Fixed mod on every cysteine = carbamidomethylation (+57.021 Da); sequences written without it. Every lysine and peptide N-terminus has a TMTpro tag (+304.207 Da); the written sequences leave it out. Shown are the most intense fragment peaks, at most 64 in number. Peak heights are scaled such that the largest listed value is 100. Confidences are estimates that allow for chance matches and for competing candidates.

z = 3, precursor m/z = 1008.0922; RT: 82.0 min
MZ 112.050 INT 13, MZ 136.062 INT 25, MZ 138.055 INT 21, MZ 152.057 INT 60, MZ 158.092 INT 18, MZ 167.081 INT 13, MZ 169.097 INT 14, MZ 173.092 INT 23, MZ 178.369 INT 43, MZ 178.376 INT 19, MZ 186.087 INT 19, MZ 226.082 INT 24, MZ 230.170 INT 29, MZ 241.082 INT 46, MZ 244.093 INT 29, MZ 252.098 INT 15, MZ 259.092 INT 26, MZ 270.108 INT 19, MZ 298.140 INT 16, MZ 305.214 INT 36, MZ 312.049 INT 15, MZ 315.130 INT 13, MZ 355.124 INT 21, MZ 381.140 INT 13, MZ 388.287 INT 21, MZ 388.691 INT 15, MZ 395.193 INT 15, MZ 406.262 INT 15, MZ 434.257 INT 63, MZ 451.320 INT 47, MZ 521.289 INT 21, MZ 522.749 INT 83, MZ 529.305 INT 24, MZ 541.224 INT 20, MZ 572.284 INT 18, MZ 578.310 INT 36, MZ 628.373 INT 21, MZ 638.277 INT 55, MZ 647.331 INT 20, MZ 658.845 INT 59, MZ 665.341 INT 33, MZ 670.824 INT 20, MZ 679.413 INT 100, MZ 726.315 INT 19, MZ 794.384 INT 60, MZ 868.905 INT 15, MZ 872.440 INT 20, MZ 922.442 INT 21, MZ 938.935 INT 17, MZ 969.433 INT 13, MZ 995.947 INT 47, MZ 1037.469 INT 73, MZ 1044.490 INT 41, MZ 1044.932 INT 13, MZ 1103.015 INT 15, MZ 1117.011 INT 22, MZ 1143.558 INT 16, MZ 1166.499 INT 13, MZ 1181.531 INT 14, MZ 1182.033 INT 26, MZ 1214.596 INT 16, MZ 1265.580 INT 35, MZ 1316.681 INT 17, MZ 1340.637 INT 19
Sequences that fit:
#1 ESGSEQDLDGAGERAS[Phospho]DLEEEENAT (confidence 0.90)
PTMs: phosphorylation on S16 | Molecular formula: C110[13C]7H186N31[15N]2O58P | Calculated mass: 3021.2533 Da | Precursor error: +0.5 ppm | Intensity explained: 35% | From protein: Zinc finger CCCH domain-containing protein 18 (Zc3h18, Q0P678) | Position in protein: 30-54 | Species: Mus musculus | Peptide ends: one end was not made by the enzyme | Order taken from the database: L8-D9, G10-D17, L18-T25
Peak identities:
173.092: y2-18
186.087: internal GAG
244.093: internal DGA
305.214: intact tag
315.130: internal ENA
406.262: a1
434.257: b1
521.289: b2
578.310: b3
647.331: b4-18
665.341: b4
794.384: b5
922.442: b6
995.947: b17-98(2+)
1037.469: b7
1044.932: b17(2+)
1117.011: b19-98(2+)
1181.531: b20-98(2+)
1182.033: b20-98(2+) iso1
1265.580: b9

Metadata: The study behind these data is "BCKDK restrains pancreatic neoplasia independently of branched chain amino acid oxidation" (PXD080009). Biological source: Mus musculus. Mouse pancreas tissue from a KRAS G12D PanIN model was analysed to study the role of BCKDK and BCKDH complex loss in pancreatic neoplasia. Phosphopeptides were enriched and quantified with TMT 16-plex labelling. The sample: material: pancreas tissue; extract: phosphopeptide enrichment (Fe-NTA). For digestion, trypsin was used. MS instrument: Orbitrap Fusion Lumos | fragmentation: HCD.